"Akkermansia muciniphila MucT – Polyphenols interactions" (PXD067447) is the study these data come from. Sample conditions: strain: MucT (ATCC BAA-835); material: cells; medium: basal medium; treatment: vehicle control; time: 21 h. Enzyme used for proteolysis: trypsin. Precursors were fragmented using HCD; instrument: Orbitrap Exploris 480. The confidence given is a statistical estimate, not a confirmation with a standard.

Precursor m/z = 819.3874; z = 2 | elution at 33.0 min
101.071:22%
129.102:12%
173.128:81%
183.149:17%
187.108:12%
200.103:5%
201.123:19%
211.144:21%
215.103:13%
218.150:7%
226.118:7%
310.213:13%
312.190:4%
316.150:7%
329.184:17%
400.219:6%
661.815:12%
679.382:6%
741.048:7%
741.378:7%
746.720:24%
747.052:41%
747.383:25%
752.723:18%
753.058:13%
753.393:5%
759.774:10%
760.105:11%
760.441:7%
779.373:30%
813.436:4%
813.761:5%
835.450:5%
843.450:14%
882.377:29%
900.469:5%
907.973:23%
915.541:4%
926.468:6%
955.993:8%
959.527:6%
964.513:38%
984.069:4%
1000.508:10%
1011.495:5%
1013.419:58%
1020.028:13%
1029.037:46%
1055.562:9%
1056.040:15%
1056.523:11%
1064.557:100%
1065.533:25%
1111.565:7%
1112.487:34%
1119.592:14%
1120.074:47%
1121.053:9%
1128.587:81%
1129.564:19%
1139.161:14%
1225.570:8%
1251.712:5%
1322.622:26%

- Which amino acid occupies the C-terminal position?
  R (arginine).

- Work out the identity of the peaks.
  1013.42 y8 | 1112.49 y9 | 779.37 y6 | 882.38 y7 | 1322.62 y11 | 215.10 b2 | 187.11 a2 | 661.82 y11++ | 1225.57 y10 | 316.15 b3

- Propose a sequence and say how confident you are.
  DVTPLVMCPTEYNR 0.99

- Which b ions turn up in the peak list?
  b2 and b3.

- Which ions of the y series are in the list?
  y6, y7, y8, y9, y10 and y11.

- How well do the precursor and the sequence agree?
  A theoretical m/z of 819.3867 puts the error at +0.8 ppm.